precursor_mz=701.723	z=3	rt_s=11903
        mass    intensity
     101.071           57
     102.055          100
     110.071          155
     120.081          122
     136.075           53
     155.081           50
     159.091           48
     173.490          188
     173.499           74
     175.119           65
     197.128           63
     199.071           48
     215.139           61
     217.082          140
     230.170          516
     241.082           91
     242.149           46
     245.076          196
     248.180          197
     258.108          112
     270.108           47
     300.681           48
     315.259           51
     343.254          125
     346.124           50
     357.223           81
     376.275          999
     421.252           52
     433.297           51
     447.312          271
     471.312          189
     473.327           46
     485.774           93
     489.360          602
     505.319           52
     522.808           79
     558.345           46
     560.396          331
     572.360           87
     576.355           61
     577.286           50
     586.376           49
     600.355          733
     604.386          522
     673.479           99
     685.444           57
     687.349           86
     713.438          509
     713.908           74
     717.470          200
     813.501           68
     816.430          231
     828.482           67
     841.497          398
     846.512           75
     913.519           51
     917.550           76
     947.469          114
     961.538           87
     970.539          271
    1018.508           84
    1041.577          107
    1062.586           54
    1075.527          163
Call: [TMT6plex]-LQELQEATDELDLK[TMT6plex]
Probability correct: 99%
Theoretical neutral mass: 2102.1513 Da; Matched intensity: 66%; Cleavages seen: 13 of 13; Measured neutral mass: 2102.147 Da; Residues the ladder does not order: none
Peak annotations: 101.07 (immonium Q); 102.06 (immonium E); 199.07 (int. TD-H2O); 217.08 (int. TD); 230.17 (intact tag); 242.15 (int. LQ); 245.08 (int. DE); 258.11 (int. QE); 315.26 (a1); 343.25 (b1); 346.12 (int. TDE); 376.28 (y1); 471.31 (b2); 489.36 (y2); 572.36 (a3); 586.38 (y3-H2O); 600.36 (b3); 604.39 (y3); 685.44 (a4); 687.35 (y10-NH3++); 713.44 (b4); 717.47 (y4); 813.50 (a5); 841.50 (b5); 846.51 (y5); 961.54 (y6); 970.54 (b6); 1041.58 (b7); 1062.59 (y7)

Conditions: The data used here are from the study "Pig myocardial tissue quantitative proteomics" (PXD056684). This one is from Sus scrofa domesticus. Conditions of this sample: strain: Large White; material: myocardial tissue. Digestion protease: trypsin. The spectra come from Orbitrap Fusion, and fragmentation was by HCD.